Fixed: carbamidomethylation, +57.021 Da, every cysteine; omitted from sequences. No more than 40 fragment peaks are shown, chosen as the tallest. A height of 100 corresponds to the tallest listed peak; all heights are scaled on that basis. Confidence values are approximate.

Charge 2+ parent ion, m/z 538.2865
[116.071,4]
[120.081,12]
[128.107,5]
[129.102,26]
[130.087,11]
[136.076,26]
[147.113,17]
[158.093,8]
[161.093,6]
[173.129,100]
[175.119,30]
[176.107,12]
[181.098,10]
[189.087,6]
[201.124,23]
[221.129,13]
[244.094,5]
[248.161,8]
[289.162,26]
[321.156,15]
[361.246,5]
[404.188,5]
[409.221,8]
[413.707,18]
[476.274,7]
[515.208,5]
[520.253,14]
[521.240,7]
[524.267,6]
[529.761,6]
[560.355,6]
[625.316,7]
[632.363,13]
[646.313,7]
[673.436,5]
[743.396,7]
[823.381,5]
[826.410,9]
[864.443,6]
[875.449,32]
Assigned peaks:
129.10 y_1-18
130.09 y_1-17
147.11 y_1
173.13 a_2
201.12 b_2
244.09 internal DQ
248.16 y_2
361.25 y_3
476.27 y_4
632.36 y_6
743.40 y_7-17
875.45 y_8
Top candidate: TVDQGVDITK (0.99)
PTMs: none; Backbone bonds with an ion: 6 of 9; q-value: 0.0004; Source protein: peptidylprolyl isomerase (FKBP59 homologue, Q5CCL2); Residues: 2-11; Neutral mass: 1074.558 Da; Residues the ladder does not order: T1-V2, D3-Q4, G5-V6

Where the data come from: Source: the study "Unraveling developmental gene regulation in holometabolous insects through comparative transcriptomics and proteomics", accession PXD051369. Sample source (organism): Bombyx mori. Recorded for this sample: material: whole animal; time: pupa, day 3 post-pupation; stage: pupa. The protease here was trypsin. Instrument: Orbitrap Exploris 480; fragmentation: HCD.